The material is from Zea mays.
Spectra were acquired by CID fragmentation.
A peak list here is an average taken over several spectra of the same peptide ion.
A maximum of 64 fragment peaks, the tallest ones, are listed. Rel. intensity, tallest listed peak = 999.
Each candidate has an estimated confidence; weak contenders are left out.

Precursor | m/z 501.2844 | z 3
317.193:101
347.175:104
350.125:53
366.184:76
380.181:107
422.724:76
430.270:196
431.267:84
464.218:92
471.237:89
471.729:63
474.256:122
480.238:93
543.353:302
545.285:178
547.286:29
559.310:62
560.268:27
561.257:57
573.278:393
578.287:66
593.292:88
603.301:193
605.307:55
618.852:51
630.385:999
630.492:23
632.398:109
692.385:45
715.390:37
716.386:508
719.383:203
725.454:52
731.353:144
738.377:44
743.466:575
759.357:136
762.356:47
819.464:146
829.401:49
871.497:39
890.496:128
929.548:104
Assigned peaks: y(3) (317.193), y(4) (430.270), y(5) (543.353), y(6) (630.385), y(7) (743.466), y(8) (929.548), y(11)^2+ (618.852), b(5) (573.278), b(6) (759.357), b(6)^2+ (380.181), b(8)^2+ (480.238), y(7)-H2O (725.454), b(3)-H2O (347.175), b(8)-H2O^2+ (471.237), b(8)-NH3^2+ (471.729), a(5) (545.285), a(6) (731.353), y(4) 13C (431.267)
Hits: {"HQVHAWLSLLAAR": 0.99}
Chemical formula: C69H108N22O16
Intensity explained: 61%
Bonds covered: 7 of 12
Residues the ladder does not order: H1-Q2, V3-A5, A11-R13